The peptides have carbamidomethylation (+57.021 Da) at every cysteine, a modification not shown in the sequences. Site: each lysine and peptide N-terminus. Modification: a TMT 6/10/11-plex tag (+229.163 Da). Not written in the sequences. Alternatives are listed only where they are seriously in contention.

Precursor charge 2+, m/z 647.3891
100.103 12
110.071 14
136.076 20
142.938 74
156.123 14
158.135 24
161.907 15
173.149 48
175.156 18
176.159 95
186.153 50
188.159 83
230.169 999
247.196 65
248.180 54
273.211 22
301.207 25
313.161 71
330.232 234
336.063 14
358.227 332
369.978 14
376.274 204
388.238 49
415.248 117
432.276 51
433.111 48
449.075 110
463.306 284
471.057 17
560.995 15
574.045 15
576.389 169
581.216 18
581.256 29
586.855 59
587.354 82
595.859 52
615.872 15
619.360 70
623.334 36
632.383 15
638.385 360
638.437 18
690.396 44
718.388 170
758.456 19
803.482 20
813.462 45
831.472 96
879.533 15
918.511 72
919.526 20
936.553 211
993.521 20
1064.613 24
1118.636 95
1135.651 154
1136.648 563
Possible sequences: {"AGGM[+15.9949]RISK": "65%", "GQM[+15.9949]RLSK": "35%"}
Another sequence also explains some of the peaks.
Observed mass: 1292.764 Da
Fragment assignments, assuming the first: {"intact tag": 230.169, "a1": 273.211, "b1": 301.207, "a2": 330.232, "b2": 358.227, "y1": 376.274, "b3": 415.248, "y2": 463.306, "y3": 576.389, "precursor-H2O²⁺": 638.385, "b5": 718.388, "b6-H2O": 813.462, "b6": 831.472, "y5": 879.533, "b7": 918.511, "y6-NH3": 919.526, "y6": 936.553}

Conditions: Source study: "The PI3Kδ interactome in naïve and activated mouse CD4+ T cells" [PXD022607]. Species sampled: Mus musculus. Sample details: material: CD4+ T cell blasts; extract: streptavidin affinity purification; mixed: p110δ-AviTag vs control pull-down, unstimulated vs TCR-stimulated. Cleaved with trypsin. The measurements used Q Exactive Plus as the mass spectrometer and HCD for fragmentation.